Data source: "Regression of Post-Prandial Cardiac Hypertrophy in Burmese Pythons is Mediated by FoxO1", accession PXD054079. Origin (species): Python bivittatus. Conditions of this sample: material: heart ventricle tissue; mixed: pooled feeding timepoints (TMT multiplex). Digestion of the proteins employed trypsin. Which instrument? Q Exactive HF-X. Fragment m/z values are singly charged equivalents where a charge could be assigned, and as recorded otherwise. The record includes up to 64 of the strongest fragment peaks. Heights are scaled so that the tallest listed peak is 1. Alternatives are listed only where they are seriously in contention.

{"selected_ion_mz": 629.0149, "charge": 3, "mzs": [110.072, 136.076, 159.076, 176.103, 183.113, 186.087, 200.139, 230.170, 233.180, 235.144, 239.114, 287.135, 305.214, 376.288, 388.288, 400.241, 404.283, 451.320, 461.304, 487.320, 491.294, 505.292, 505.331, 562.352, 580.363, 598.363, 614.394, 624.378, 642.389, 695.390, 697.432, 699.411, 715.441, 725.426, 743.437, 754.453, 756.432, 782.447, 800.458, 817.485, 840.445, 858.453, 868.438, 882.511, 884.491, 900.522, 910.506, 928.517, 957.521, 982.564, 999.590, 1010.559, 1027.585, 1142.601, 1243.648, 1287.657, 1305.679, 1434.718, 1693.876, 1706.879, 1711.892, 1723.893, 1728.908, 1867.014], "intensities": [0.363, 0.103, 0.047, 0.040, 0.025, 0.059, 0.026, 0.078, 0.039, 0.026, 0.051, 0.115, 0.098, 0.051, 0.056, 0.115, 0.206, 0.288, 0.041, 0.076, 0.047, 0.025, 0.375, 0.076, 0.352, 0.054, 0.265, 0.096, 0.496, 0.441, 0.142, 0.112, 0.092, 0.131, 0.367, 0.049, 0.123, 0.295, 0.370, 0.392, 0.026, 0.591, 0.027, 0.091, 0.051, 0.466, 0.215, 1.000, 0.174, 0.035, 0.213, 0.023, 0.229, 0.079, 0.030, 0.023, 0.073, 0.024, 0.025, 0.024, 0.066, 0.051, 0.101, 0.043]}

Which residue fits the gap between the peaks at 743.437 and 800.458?
Subtraction gives 57.021, which matches the residue mass of glycine (G) (57.021).

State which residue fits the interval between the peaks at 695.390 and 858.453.
With a residue mass of 163.063, tyrosine (Y) matches the gap of 163.063.

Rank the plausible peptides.
1. [+304.2071]-VTHTGQVYDEK[+304.2071]: almost certain, 99%

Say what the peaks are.
  110.072 imm H
  136.076 imm Y
  159.076 internal TG
  186.087 internal GQ
  239.114 internal TH
  287.135 internal TGQ
  305.214 cleaved tag
  376.288 a1
  404.283 b1
  451.320 y1
  487.320 b2-H2O
  505.292 b7-H2O++
  505.331 b2
  562.352 y2-H2O
  580.363 y2
  614.394 a3
  624.378 b3-H2O
  642.389 b3
  695.390 y3
  715.441 a4
  725.426 b4-H2O
  743.437 b4
  782.447 b5-H2O
  800.458 b5
  840.445 y4-H2O
  858.453 y4
  900.522 a6
  910.506 b6-H2O
  928.517 b6
  957.521 y5
  999.590 a7
  1010.559 b7-NH3
  1027.585 b7
  1142.601 y7
  1243.648 y8
  1287.657 b9-H2O
  1305.679 b9
  1434.718 b10